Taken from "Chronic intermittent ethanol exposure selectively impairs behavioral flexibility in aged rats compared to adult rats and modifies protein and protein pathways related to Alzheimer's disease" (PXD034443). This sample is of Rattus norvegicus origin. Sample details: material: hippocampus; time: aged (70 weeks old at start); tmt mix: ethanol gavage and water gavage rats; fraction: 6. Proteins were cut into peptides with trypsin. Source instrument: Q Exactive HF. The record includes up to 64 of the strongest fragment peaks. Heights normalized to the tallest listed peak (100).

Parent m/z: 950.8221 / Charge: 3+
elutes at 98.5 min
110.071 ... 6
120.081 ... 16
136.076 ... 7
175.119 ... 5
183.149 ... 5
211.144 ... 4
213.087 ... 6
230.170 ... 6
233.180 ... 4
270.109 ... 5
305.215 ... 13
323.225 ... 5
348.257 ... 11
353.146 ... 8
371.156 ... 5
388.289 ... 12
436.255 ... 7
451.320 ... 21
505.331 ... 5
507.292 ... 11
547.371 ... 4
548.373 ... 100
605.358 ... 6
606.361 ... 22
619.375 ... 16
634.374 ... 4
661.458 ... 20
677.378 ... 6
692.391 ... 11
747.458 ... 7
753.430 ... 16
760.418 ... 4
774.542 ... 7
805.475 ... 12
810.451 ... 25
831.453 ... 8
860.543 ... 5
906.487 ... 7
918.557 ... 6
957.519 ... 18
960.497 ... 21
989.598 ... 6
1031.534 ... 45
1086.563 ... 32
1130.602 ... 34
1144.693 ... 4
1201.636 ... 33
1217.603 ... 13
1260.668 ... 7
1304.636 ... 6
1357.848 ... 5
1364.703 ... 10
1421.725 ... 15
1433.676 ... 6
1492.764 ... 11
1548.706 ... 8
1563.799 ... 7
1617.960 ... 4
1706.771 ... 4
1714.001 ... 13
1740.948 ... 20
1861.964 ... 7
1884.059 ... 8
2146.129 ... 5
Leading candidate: (tmtpro)-MAVFGFEMSEDTGPDGTLLPK(tmtpro)
Posterior probability: 0.99
Mods: a TMTpro tag on the N-terminus and a TMTpro tag on K21 | Elemental formula: C115[13C]14H202N24[15N]4O39S2 | Theoretical neutral mass: 2849.4476 Da | Intensity explained: 48% | From protein: Major vault protein (Mvp, Q62667) | Protein positions: 601-621 | Organism: Rattus norvegicus | Neutral mass: 2849.444 Da | Order not shown by the fragments: T12-G13, P14-T17
Fragment matches:
- imm(F), 120.081
- internal LP-CO, 183.149
- internal LP, 211.144
- internal PD, 213.087
- internal GPD, 270.109
- whole tag, 305.215
- internal DTGP, 371.156
- b1+, 436.255
- y1+, 451.320
- b2+, 507.292
- y2+, 548.373
- b3+, 606.361
- y3+, 661.458
- b4+, 753.430
- y4+, 774.542
- b5+, 810.451
- b6+, 957.519
- b7+, 1086.563
- y8+, 1144.693
- b8+, 1217.603
- b9+, 1304.636
- b10+, 1433.676
- b11+, 1548.706
- b13+, 1706.771